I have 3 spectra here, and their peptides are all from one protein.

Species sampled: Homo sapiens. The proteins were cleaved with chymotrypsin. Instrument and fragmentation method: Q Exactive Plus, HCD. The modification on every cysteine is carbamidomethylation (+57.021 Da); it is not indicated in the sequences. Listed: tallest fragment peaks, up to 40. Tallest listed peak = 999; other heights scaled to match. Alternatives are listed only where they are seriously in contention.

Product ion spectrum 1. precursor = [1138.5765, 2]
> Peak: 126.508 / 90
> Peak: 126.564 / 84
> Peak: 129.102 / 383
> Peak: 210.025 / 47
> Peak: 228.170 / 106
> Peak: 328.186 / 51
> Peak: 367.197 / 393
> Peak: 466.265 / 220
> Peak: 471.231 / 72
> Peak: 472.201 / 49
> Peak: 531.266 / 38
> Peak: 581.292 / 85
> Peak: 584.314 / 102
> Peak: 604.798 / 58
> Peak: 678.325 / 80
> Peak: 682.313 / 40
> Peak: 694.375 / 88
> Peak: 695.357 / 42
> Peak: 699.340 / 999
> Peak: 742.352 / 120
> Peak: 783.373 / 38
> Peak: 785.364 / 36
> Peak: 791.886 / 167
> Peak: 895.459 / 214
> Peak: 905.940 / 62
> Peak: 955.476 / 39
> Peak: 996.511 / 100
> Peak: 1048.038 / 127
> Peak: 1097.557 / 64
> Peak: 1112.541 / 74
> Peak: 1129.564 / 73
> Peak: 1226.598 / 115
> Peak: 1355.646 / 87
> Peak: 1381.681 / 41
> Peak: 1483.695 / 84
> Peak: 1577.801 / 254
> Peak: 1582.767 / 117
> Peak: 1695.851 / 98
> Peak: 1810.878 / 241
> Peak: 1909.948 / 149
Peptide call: RNAELDPVTTEEQVLDVKGY
Certainty: 99%
Annotation: 699.340 = b6, 367.197 = y3, 1577.801 = y14, 1810.878 = b16, 466.265 = y4, 895.459 = b8, 791.886 = b14^2, 1909.948 = b17, 1048.038 = b19^2, 742.352 = b13^2, 1582.767 = b14, 1226.598 = b11, 228.170 = internal VK, 584.314 = b5, 996.511 = b9, 1695.851 = b15, 694.375 = y6, 1355.646 = b12, 581.292 = y5, 1483.695 = b13, 678.325 = b12^2, 1129.564 = precursor-H2O^2, 471.231 = b4, 1097.557 = b10, 905.940 = b16^2, 604.798 = b11-H2O^2, 328.186 = internal VLD, 1381.681 = y12, 682.313 = b6-NH3, 955.476 = b17^2, 783.373 = b14-NH3^2

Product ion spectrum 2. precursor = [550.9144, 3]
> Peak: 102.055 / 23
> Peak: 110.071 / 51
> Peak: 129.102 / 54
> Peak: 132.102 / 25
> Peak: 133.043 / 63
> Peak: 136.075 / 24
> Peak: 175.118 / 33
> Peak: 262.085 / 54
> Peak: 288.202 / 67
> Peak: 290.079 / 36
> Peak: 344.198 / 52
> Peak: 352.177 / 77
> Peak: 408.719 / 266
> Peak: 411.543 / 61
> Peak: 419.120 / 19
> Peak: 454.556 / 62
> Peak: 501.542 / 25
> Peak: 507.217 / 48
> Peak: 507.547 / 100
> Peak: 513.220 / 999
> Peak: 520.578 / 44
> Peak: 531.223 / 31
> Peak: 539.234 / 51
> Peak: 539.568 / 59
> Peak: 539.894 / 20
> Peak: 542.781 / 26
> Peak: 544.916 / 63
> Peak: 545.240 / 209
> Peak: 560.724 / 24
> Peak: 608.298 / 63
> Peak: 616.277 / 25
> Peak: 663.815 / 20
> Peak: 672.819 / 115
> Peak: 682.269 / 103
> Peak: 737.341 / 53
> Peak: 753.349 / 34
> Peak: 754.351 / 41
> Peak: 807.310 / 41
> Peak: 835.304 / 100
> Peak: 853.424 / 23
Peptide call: CEEMREERQDRL
Certainty: 99%
Annotation: 408.719 = y6^2, 545.240 = precursor-NH3^3, 672.819 = y10-NH3^2, 682.269 = b10^2, 835.304 = b6, 288.202 = y2, 133.043 = a1, 544.916 = precursor-H2O^3, 608.298 = y9-NH3^2, 454.556 = y10^3, 411.543 = y9^3, 262.085 = a2, 737.341 = y11-NH3^2, 344.198 = y5^2, 807.310 = a6, 290.079 = b2, 542.781 = y8-NH3^2, 132.102 = y1, 560.724 = b8^2, 102.055 = Imm-E, 419.120 = b3

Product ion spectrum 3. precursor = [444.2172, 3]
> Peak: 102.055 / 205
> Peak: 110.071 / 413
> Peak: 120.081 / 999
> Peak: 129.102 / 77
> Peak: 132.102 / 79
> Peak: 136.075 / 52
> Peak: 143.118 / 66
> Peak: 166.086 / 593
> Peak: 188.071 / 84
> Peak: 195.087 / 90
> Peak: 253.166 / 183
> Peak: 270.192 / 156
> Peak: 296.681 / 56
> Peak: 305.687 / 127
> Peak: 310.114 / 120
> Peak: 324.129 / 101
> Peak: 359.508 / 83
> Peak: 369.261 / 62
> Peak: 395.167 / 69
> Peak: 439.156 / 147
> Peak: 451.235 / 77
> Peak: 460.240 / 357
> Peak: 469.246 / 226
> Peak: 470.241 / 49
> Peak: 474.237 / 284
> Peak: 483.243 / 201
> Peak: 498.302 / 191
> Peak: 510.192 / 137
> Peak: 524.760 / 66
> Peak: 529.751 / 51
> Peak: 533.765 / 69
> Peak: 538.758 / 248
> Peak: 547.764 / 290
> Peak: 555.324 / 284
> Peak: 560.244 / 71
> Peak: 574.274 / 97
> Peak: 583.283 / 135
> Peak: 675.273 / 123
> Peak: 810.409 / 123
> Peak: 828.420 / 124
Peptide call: LRVEGTDGHEAF
Certainty: 99%
Annotation: 120.081 = Imm-F, 166.086 = y1, 110.071 = Imm-H, 547.764 = b10^2, 474.237 = b9-H2O^2, 555.324 = b5, 538.758 = b10-H2O^2, 102.055 = Imm-E, 483.243 = b9^2, 498.302 = b4, 253.166 = b2-NH3, 270.192 = b2, 439.156 = internal DGHE, 583.283 = b11^2, 828.420 = b8, 810.409 = b8-H2O, 675.273 = y6, 310.114 = internal DGH, 324.129 = internal GHE, 574.274 = b11-H2O^2, 195.087 = internal GH, 560.244 = y5, 395.167 = internal GHEA, 369.261 = b3

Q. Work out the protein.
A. Mitofusin-2 (MFN2, O95140).

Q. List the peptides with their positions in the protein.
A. RNAELDPVTTEEQVLDVKGY (62-81), LRVEGTDGHEAF (134-145), CEEMREERQDRL (390-401).

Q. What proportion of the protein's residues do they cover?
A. A total of 44 of 757 residues (6%).